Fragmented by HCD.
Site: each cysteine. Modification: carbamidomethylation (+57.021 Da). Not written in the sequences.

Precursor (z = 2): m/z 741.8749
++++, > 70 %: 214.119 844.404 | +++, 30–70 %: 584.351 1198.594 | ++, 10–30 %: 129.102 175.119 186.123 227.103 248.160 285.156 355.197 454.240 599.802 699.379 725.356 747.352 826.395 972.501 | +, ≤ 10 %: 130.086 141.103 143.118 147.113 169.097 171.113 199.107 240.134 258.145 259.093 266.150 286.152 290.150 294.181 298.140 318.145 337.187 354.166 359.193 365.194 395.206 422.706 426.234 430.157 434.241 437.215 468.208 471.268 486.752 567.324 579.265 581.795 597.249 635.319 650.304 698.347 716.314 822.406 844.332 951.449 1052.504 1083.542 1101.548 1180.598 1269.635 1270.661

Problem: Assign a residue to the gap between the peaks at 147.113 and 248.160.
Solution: The peaks are 101.047 apart, matching threonine (T) with residue mass 101.048.

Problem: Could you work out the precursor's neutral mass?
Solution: The m/z less the proton mass (1.00728), all multiplied by 2, is 1481.735 Da.

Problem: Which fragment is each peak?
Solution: 147.113 y1+, 248.160 y2+, 579.265 y5+, 650.304 y6+, 747.352 y7+, 844.404 y8+, 422.706 y8++, 972.501 y9+, 486.752 y9++, 1101.548 y10+, 1198.594 y11+, 599.802 y11++, 1269.635 y12+, 635.319 y12++, 214.119 b2+, 285.156 b3+, 129.102 y1-H2O+, 130.086 y1-NH3+, 359.193 y3-H2O+, 826.395 y8-H2O+, 186.123 a2+, 141.103 internal-AP-CO, 143.118 internal-VA-CO, 169.097 internal-AP, 171.113 internal-VA, 199.107 internal-PE-CO, 227.103 internal-PE, 240.134 internal-EK-H2O, 258.145 internal-EK, 266.150 internal-PPA, 298.140 internal-APE, 337.187 internal-PEK-H2O, 355.197 internal-PEK, 426.234 internal-APEK, 468.208 internal-PPASD, 597.249 internal-PPASDE

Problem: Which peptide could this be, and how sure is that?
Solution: [Carbamyl]-AVAPEKPPASDETK
ID confidence: 0.99

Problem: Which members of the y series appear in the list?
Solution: y1, y2, y5, y6, y7, y8, y9, y10, y11 and y12.